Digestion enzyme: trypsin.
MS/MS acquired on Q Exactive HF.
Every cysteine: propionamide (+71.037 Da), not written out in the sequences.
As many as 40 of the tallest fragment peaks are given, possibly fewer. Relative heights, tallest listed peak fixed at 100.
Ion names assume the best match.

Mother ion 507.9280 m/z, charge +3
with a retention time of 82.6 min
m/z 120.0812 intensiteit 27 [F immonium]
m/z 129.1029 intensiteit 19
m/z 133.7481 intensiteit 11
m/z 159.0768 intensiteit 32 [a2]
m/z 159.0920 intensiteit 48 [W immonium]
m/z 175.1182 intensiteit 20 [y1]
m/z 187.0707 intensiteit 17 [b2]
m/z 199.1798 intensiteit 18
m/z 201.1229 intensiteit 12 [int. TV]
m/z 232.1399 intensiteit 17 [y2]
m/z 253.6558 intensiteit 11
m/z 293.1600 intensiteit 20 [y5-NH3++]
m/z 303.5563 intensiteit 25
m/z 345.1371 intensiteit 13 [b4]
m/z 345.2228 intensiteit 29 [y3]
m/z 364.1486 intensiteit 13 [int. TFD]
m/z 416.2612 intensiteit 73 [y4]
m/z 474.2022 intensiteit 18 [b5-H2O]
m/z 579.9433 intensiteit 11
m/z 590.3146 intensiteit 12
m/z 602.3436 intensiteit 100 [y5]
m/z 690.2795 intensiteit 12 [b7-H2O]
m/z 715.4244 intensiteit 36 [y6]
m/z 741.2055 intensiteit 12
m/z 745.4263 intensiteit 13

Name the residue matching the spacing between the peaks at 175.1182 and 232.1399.
Between the peaks lies a gap of 57.0217, matching glycine (G), for which the residue mass is 57.0215.

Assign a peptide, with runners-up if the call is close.
DAGTFDTVLWAIGR (prob. 0.99)

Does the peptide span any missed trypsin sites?
No site was missed.

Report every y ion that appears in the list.
y1, y2, y3, y4, y5 and y6.

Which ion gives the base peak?
The ion y5 accounts for m/z 602.3436: the last 5 residues (WAIGR), charge 1+.

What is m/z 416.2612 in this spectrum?
m/z 416.2612 represents y4, namely the last 4 residues (AIGR), charge 1+.